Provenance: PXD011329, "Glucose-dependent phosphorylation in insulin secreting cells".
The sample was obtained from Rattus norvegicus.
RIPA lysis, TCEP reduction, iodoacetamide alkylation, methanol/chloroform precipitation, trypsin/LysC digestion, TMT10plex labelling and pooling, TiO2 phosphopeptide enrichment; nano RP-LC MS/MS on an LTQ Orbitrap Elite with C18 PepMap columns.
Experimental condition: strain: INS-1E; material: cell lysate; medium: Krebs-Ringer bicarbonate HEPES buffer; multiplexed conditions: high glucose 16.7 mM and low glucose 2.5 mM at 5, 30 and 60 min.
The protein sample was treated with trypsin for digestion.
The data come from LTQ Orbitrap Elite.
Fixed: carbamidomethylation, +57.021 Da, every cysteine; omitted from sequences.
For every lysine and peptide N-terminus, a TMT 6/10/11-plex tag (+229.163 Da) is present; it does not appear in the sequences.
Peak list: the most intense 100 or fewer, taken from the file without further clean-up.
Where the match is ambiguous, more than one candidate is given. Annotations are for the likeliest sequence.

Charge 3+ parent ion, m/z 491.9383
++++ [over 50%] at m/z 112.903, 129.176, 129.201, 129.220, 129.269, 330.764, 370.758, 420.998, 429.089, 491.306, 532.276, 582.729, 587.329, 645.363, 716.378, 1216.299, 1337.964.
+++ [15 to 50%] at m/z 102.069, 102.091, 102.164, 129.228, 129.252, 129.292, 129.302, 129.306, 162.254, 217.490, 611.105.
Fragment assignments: 532.276 y4 | 645.363 y5 | 587.329 b3 | 716.378 b4
Rank 1: DIEEIIDELR [90%]
Calculated mass: 1472.7925 Da | Error: +0.4 ppm | Intensity explained: 20% | Bonds covered: 4 of 9 | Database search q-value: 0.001 | Source protein: NADH dehydrogenase [ubiquinone] flavoprotein 2, mitochondrial (Ndufv2, P19234) | Neutral mass: 1472.793 Da | Order not shown by the fragments: D1-E3, D7-R10